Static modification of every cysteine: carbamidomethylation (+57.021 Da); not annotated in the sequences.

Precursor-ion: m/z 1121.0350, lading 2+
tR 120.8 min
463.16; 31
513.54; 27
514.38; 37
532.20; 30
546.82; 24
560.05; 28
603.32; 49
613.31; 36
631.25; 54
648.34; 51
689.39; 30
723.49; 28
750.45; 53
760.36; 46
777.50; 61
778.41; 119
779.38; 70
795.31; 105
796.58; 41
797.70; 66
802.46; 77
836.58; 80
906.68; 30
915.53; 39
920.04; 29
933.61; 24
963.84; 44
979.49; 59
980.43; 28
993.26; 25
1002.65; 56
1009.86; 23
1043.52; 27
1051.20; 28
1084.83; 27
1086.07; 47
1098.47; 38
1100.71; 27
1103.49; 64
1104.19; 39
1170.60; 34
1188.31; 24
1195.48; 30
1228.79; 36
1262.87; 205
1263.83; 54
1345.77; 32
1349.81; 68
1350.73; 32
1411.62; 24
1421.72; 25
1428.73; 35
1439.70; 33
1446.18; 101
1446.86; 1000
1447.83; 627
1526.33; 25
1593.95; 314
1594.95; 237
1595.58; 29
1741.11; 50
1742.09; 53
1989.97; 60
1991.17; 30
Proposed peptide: AEDNAFFPSPYSLSQYTAPK[Label:13C(6)15N(2)] - 0.99
Modified residues: a heavy SILAC label on K20 | Formula: C97[13C]6H145N21[15N]2O33 | Matched intensity: 73% | Bonds covered: 10 of 19 | Protein: Protein/nucleic acid deglycase HchA (hchA, A6QEK3) | Observed mass: 2240.055 Da
Marked peaks: y7 (802.46), y8 +L (915.53), y9 +S (1002.65), y11 +PY (1262.87), y12 +S (1349.81), y13 +P (1446.86), y14 +F (1593.95), y14²⁺ (797.70), y15 +F (1741.11), y16²⁺ +A (906.68), b6 (648.34), b7 +F (795.31), b9 +PS (979.49), b13 (1439.70), b18 (1989.97), y13-H2O (1428.73), b6-NH3 (631.25), b7-H2O (777.50), b7-NH3 (778.41), b13-H2O (1421.72), b7-NH3 13C (779.38), b9 13C (980.43), y11 13C (1263.83), y12 13C (1350.73), y13 13C (1447.83), y14 13C (1594.95), y15 13C (1742.09)

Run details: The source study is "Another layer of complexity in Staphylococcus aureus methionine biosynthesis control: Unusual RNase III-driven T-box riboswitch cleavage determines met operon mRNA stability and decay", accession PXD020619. The sample comes from Staphylococcus aureus subsp. aureus str. Newman. Proteins were proteolysed with trypsin. Peptide fragmentation: CID. The fragment scans are low resolution (about ±0.5 m/z).